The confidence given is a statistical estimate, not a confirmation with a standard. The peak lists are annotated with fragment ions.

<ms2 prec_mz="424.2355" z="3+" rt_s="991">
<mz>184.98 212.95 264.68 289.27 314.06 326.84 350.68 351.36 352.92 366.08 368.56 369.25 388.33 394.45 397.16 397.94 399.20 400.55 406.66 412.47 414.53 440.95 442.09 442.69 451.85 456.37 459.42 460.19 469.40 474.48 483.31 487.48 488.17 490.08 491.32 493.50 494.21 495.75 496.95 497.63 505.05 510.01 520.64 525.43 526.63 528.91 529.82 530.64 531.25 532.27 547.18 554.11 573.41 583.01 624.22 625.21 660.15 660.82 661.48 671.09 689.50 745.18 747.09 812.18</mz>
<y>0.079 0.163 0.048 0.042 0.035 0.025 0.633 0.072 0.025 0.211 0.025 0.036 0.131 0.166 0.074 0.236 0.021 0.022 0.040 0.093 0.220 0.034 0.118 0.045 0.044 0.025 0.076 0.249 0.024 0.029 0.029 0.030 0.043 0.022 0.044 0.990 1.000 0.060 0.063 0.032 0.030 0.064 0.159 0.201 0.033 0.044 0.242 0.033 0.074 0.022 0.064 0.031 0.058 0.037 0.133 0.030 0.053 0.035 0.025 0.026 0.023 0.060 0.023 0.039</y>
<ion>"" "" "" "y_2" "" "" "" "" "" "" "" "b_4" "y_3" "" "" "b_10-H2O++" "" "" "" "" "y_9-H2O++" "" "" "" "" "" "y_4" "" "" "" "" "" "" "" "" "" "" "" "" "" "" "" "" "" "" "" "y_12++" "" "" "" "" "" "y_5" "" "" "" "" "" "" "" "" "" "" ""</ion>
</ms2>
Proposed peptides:
* VIGVGGAGSNAVNR, secure, 99%
Monoisotopic mass: 1269.6789 Da | Explained intensity: 15% | Bonds covered: 6 of 13 | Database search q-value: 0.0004 | From protein: Cell division protein FtsZ (ftsZ, A0A2T5IR51) | Organism: Trichococcus patagoniensis | Precursor neutral mass: 1269.685 Da

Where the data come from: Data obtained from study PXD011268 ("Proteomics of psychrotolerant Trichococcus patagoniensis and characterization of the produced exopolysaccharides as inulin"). Sample species: Trichococcus patagoniensis. Conditions of this sample: strain: DSM 18806T; material: cells; treatment: growth at 0 °C; extract: French press lysate, in-gel tryptic digest; fraction: gel slice b. Proteolysis was carried out with trypsin. The spectra come from LTQ Orbitrap, and fragmentation was by CID. The fragment scans are low resolution (about ±0.5 m/z).